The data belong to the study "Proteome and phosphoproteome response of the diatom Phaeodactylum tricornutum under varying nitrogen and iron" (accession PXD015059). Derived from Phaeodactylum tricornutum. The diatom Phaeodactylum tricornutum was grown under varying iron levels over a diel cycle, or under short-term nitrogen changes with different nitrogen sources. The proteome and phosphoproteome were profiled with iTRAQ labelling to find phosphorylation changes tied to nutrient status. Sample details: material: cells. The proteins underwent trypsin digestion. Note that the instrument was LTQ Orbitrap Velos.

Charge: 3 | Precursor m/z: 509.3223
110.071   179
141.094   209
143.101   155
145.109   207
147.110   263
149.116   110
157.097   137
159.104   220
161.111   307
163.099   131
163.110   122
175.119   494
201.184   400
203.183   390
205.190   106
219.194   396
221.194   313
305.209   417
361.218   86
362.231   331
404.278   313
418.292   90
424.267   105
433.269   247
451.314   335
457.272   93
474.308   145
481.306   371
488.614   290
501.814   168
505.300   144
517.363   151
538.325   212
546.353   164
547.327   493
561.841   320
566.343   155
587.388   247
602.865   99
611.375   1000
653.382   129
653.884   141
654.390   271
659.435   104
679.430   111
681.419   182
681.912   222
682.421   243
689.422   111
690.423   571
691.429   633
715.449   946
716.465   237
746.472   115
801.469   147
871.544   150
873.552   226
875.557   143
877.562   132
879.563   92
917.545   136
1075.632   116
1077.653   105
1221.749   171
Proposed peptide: [iTRAQ8plex]-VLSSRLDK[iTRAQ8plex] [99%]
Mods: an iTRAQ 8-plex tag on the N-terminus and an iTRAQ 8-plex tag on K8; Mass error: +0.1 ppm; Matched intensity: 19%; Cleavages seen: 6 of 7; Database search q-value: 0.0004; Protein match: Uncharacterized protein (PTTT1_LOCUS26299, A0A8J9X4L0); Location: 49-56; Protein's organism: Phaeodactylum tricornutum; Order not fixed by the main ion series: none
Peak identities:
110.071   179 [none]
141.094   209 [none]
143.101   155 [none]
145.109   207 [none]
147.110   263 [none]
149.116   110 [none]
157.097   137 [none]
159.104   220 [none]
161.111   307 [none]
163.099   131 [none]
163.110   122 [none]
175.119   494 [none]
201.184   400 [none]
203.183   390 [none]
205.190   106 [none]
219.194   396 [none]
221.194   313 [none]
305.209   417 [whole tag]
361.218   86 [none]
362.231   331 [none]
404.278   313 [b(1)]
418.292   90 [none]
424.267   105 [b(5)^2+]
433.269   247 [none]
451.314   335 [y(1)]
457.272   93 [none]
474.308   145 [none]
481.306   371 [none]
488.614   290 [none]
501.814   168 [none]
505.300   144 [y(6)^2+]
517.363   151 [b(2)]
538.325   212 [b(7)^2+]
546.353   164 [none]
547.327   493 [none]
561.841   320 [y(7)^2+]
566.343   155 [y(2)]
587.388   247 [none]
602.865   99 [none]
611.375   1000 [none]
653.382   129 [none]
653.884   141 [none]
654.390   271 [none]
659.435   104 [none]
679.430   111 [y(3)]
681.419   182 [none]
681.912   222 [none]
682.421   243 [none]
689.422   111 [none]
690.423   571 [none]
691.429   633 [b(4)]
715.449   946 [none]
716.465   237 [none]
746.472   115 [none]
801.469   147 [none]
871.544   150 [none]
873.552   226 [none]
875.557   143 [none]
877.562   132 [none]
879.563   92 [none]
917.545   136 [none]
1075.632   116 [b(7)]
1077.653   105 [none]
1221.749   171 [none]